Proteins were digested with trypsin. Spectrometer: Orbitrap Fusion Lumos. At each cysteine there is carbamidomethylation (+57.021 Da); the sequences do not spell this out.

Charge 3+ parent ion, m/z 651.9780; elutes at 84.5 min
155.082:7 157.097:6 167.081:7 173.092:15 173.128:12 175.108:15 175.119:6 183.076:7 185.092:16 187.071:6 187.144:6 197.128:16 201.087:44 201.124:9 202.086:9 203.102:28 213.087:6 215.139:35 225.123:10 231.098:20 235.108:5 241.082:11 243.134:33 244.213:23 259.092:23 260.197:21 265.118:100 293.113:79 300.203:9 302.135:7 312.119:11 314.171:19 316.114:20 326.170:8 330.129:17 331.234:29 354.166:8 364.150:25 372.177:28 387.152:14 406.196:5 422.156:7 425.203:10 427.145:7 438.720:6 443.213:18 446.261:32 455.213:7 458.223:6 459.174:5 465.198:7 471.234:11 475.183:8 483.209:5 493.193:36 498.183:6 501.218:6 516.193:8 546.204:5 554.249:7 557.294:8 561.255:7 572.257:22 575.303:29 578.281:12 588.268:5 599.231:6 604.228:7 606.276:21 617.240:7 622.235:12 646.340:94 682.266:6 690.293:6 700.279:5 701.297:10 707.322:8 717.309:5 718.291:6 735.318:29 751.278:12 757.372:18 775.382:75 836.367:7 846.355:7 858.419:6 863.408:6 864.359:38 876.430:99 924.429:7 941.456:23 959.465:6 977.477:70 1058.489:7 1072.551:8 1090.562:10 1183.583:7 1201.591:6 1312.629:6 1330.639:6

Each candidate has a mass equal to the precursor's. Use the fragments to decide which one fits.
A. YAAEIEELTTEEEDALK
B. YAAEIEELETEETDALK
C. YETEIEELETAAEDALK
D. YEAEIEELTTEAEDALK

Choice D, YEAEIEELTTEAEDALK.

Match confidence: secure
Matched peaks: a2 265.118, y8 876.430, y6 646.340, b2 293.113, y7 775.382, y9 977.477, internal EA 201.087, b7 864.359, b4 493.193, internal LT 215.139, internal EI 243.134, y4 446.261, y5 575.303, b6 735.318, y3 331.234, internal EIE 372.177, internal TT 203.102, b3 364.150, internal EE 259.092, b5 606.276, y2 260.197, internal TE 231.098, internal AED 316.114, internal AEI 314.171, y7-H2O 757.372, internal EAEI 443.213, internal EAE 330.129, internal TT-H2O 185.092, internal LT-H2O 197.128, internal EA-CO 173.092, internal TT-CO 175.108, internal AEDA 387.152, a5 578.281, internal EAE-H2O 312.119, internal EE-H2O 241.082, y10 1090.562, internal EI-H2O 225.123, b4-H2O 475.183, y10-H2O 1072.551, internal EIE-H2O 354.166, y5-H2O 557.294, a6 707.322, internal EA-H2O 183.076, a4 465.198, b7-H2O 846.355, a7 836.367, internal TEA 302.135, y12-H2O 1330.639, internal TE-H2O 213.087, y8-H2O 858.419, internal EIEE 501.218, y8^2 438.720, internal DA 187.071, y11-H2O 1201.591, internal LT-CO 187.144, y9-H2O 959.465, b5-H2O 588.268, b6-H2O 717.309